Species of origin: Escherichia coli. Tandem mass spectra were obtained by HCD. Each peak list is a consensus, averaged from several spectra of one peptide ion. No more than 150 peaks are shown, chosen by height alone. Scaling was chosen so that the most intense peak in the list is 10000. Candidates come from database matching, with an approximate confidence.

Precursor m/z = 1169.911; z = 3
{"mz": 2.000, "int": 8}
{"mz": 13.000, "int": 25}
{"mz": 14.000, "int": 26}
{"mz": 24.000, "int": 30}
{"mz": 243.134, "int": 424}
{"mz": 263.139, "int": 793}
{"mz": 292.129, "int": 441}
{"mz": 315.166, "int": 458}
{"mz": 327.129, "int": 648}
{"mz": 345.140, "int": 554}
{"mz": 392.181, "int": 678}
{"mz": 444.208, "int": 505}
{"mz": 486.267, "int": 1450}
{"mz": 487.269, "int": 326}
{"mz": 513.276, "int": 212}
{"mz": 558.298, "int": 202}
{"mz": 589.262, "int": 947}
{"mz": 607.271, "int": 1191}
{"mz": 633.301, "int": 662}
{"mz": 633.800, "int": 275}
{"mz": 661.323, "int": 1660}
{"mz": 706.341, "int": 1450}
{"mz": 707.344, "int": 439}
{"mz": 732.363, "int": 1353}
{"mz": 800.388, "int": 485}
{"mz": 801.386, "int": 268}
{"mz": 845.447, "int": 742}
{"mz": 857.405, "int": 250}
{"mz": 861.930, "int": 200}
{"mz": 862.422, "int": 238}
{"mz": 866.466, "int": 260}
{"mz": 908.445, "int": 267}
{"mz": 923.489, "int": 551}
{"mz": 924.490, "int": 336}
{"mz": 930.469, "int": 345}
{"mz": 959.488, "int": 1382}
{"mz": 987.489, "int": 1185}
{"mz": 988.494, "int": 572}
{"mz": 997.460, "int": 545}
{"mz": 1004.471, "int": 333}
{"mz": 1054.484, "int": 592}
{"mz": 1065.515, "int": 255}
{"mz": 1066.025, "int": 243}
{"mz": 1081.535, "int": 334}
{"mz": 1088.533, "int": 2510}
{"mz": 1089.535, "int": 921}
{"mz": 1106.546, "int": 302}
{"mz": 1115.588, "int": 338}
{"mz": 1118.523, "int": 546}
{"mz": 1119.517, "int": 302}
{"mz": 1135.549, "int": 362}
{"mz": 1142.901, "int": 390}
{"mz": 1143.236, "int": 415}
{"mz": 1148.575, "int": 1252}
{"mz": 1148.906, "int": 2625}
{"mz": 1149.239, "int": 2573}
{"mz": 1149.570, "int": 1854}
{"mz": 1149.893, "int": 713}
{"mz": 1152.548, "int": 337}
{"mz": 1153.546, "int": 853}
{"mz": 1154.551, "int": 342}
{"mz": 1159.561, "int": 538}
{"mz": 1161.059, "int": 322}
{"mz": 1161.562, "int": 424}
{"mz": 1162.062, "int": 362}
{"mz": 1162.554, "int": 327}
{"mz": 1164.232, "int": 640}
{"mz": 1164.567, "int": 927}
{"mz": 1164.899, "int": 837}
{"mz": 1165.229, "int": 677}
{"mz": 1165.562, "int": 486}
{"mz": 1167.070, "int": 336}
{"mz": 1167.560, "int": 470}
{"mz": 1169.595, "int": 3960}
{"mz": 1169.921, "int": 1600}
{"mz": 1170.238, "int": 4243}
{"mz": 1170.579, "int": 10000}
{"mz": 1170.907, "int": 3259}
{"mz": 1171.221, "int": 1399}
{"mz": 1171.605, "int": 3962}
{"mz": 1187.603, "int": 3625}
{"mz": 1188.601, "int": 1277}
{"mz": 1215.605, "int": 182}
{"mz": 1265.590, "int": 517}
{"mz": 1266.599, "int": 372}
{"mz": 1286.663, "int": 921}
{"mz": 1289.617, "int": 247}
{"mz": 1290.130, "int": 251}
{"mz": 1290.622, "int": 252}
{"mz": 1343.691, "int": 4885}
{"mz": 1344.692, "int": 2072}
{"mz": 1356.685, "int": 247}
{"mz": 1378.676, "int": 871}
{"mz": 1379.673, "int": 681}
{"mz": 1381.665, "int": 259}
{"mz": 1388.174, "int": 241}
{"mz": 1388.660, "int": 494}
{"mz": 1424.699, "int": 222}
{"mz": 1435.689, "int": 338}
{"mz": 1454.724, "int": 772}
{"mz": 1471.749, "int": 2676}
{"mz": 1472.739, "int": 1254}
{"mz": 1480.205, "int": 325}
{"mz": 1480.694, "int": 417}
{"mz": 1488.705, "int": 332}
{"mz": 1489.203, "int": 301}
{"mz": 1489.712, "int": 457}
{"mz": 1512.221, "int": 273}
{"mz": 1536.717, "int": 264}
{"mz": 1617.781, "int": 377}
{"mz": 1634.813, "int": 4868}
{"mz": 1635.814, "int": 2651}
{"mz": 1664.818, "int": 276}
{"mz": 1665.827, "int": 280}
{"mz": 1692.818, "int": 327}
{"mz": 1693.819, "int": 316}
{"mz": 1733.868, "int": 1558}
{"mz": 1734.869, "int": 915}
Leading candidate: NRELSAEGFNFIGTGVSGGEEGALKGPSIM[Oxidation]PGGQK, confident, 99%
PTMs: oxidation on M30
Elemental formula: C150H239N43O52S
Cleavages seen: 17 of 34
Protein match: 6-phosphogluconate dehydrogenase, decarboxylating (gnd, P00350)
Location: 112-146
Species: Escherichia coli
Order taken from the database: N1-L4, A6-E7, G15-V16, S17-L24, P27-S28, P31-K35
Peak annotations:
315.166 y3-NH3
345.140 internal SAEG
392.181 b7-NH3++
486.267 y5
487.269 y5 iso1
513.276 b4
558.298 y11++
633.301 y6
800.388 b7
801.386 b7 iso1
857.405 b8
866.466 y9-CH4SO
908.445 y19++
923.489 y10-CH4SO
924.490 y10-CH4SO iso1
930.469 y9
987.489 y10
988.494 y10 iso1
1004.471 b9
1065.515 y23++
1066.025 y23++ iso1
1115.588 y11
1118.523 b10
1119.517 b10 iso1
1148.575 prec-CH4SO+++
1148.906 prec-CH4SO+++ iso1
1149.239 prec-CH4SO+++ iso2
1149.570 prec-CH4SO+++ iso3
1164.232 prec-NH3+++
1164.567 prec-NH3+++ iso1
1164.899 prec-NH3+++ iso2
1165.229 prec-NH3+++ iso3
1169.921 prec+++
1170.238 prec+++ iso1
1170.579 prec+++ iso2
1170.907 prec+++ iso3
1265.590 b11
1266.599 b11 iso1
1289.617 b26++
1290.130 b26++ iso1
1290.622 b26++ iso2
1378.676 b12
1379.673 b12 iso1
1381.665 b28++
1435.689 b13
1454.724 y30++
1536.717 b14
1664.818 a16
1665.827 a16 iso1
1692.818 b16
1693.819 b16 iso1